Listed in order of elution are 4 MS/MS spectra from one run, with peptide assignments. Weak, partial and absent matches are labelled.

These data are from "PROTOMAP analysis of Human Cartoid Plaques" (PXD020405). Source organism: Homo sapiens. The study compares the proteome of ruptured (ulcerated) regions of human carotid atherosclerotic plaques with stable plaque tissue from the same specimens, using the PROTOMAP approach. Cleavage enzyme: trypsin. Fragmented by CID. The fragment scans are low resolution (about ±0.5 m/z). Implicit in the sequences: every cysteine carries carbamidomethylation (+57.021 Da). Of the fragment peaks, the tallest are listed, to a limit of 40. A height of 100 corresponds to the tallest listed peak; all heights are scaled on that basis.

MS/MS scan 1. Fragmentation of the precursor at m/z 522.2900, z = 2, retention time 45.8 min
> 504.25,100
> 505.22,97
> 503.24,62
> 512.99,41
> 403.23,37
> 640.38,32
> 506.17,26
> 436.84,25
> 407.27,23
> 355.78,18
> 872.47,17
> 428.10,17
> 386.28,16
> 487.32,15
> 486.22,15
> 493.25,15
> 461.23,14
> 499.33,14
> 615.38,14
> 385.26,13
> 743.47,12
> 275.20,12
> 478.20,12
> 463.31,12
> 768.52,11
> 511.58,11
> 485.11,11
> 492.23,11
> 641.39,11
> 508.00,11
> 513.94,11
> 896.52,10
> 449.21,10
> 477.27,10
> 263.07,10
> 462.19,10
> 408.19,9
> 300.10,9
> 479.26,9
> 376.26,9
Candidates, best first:
* VAEQVLQQK with an M+1 precursor (confidence 90%)
Modifications: none; Residues the ladder does not order: V1-A2, V5-L6
Marked peaks:
- 275.20: y2
- 300.10: b3
- 385.26: y3-H2O
- 403.23: y3
- 436.84: y7++
- 499.33: y4-NH3 or a5
- 512.99: precursor-H2O++
- 615.38: y5
- 640.38: b6
- 641.39: b6 iso1
- 743.47: y6
- 768.52: b7
- 872.47: y7
- 896.52: b8

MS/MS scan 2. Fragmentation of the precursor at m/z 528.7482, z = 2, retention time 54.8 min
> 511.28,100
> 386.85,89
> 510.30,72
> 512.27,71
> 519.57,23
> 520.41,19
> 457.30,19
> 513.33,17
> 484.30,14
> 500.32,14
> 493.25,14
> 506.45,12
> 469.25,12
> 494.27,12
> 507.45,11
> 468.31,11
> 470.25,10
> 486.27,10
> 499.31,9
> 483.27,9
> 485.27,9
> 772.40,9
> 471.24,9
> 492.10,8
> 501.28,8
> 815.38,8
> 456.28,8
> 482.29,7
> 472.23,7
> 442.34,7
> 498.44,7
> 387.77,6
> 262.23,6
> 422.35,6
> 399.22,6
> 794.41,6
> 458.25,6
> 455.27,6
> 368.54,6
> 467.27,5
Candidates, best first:
* GGFEQKM(+15.99)SR with an M+1 precursor (confidence 55%)
* NENEIGHSR with an M+1 precursor (confidence 15%)
* other (confidence 30%)
Marked peaks, assuming the first:
- 519.57: precursor-H2O++

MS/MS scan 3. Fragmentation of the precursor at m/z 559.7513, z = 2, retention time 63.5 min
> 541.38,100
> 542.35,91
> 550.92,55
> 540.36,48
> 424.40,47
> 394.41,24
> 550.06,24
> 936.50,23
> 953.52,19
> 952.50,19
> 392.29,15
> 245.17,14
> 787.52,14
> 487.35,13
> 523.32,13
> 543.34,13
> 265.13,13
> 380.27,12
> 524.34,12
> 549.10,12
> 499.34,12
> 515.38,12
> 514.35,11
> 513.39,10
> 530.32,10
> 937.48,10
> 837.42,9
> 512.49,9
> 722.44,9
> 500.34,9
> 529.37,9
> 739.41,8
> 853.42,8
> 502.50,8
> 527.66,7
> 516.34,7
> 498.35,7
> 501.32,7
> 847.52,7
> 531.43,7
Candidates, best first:
* QQTHMLDVM(+15.99) (confidence 50%)
* other (confidence 50%)
Marked peaks:
- 265.13: y2
- 380.27: y3
- 550.92: precursor-H2O++
- 722.44: b6-NH3
- 739.41: b6
- 837.42: b7-NH3
- 936.50: b8-NH3
- 937.48: b8-NH3 iso1
- 953.52: b8

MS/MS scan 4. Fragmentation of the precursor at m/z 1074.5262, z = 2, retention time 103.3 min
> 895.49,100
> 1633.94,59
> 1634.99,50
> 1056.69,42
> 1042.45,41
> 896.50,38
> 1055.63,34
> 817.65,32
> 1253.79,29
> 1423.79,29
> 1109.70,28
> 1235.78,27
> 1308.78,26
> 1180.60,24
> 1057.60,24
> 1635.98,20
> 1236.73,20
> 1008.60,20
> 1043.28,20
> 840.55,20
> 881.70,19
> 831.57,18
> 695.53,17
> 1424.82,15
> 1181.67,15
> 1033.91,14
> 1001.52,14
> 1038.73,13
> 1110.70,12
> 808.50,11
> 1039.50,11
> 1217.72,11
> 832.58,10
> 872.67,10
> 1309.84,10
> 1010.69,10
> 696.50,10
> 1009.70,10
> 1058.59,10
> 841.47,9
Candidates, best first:
* LGTDQPLDQATISLQM(+15.99)GTN(+0.98)K (confidence 75%)
* LGTDQPLDQATISLQ(+0.98)M(+15.99)GTNK (confidence 20%)
Marked peaks, assuming the first:
- 695.53: y6
- 808.50: y7
- 817.65: y15++
- 840.55: b8
- 841.47: b8 iso1
- 872.67: y16-H2O++
- 881.70: y16++
- 895.49: y8
- 896.50: y8 iso1
- 1008.60: y9
- 1009.70: y9 iso1
- 1109.70: y10
- 1110.70: y10 iso1
- 1180.60: y11
- 1181.67: y11 iso1
- 1235.78: b12-H2O
- 1253.79: b12
- 1308.78: y12
- 1309.84: y12 iso1
- 1423.79: y13
- 1424.82: y13 iso1
- 1633.94: y15
- 1634.99: y15 iso1